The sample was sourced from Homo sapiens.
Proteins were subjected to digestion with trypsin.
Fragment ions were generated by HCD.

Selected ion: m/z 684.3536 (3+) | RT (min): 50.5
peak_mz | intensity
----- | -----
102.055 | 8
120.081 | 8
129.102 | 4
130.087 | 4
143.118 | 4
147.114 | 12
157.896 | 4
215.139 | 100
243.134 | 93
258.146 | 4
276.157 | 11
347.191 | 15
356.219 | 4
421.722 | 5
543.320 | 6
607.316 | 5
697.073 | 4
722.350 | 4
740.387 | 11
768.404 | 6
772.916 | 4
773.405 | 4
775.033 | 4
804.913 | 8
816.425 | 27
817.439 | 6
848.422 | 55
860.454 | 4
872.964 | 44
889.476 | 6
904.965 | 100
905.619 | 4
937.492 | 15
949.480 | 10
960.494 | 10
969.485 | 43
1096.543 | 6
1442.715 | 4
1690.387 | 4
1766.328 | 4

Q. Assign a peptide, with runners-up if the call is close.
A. LELSENRIFGGLDM(ox)LAEK (almost certain, 99%)

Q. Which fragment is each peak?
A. 147.114 [y1], 276.157 [y2], 347.191 [y3], 607.316 [y5], 722.350 [y6], 949.480 [y9], 1096.543 [y10], 740.387 [y13++], 804.913 [y14++], 848.422 [y15++], 904.965 [y16++], 969.485 [y17++], 243.134 [b2], 356.219 [b3], 421.722 [b7++], 129.102 [y1-H2O], 130.087 [y1-NH3], 258.146 [y2-H2O], 816.425 [y15-CH4SO++], 872.964 [y16-CH4SO++], 937.492 [y17-CH4SO++], 960.494 [y17-H2O++], 215.139 [a2], 102.055 [Imm-E], 120.081 [Imm-F]

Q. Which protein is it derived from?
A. Acidic leucine-rich nuclear phosphoprotein 32 family member B (ANP32B, Q92688), residues 69 to 86.

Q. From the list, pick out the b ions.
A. b2, b3 and b7.

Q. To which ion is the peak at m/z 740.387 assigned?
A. mz=740.387; ion=y13++; description=the last 13 residues (NRIFGGLDMLAEK), charge 2+